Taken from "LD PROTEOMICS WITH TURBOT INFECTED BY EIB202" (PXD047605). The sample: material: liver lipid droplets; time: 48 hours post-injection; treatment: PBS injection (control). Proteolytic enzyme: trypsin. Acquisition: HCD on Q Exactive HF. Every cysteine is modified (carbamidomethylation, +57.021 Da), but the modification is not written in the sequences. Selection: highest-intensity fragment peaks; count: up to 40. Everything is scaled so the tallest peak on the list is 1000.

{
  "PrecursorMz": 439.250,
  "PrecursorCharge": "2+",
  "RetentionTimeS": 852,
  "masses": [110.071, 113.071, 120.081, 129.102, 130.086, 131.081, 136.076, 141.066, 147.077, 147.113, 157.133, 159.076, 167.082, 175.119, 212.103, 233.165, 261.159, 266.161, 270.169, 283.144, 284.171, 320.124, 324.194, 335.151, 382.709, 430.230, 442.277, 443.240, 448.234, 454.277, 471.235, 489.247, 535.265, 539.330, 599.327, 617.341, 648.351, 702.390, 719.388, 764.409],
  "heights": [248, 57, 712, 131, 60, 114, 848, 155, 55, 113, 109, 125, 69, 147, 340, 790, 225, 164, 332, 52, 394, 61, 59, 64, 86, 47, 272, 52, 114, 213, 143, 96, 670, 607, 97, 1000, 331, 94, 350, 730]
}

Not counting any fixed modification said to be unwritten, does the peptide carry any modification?
No modification to report.

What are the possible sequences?
IFYGIHK
Conf.: high

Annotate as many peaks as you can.
147.113 y1; 284.171 y2; 454.277 y4; 617.341 y5; 764.409 y6; 382.709 y6^2; 261.159 b2; 129.102 y1-H2O; 130.086 y1-NH3; 266.161 y2-H2O; 233.165 a2; 471.235 internal-YGIH; 110.071 imm(H); 120.081 imm(F); 136.076 imm(Y)

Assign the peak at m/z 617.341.
At m/z 617.341 the ion is y5, which denotes the last 5 residues (YGIHK), charge 1+.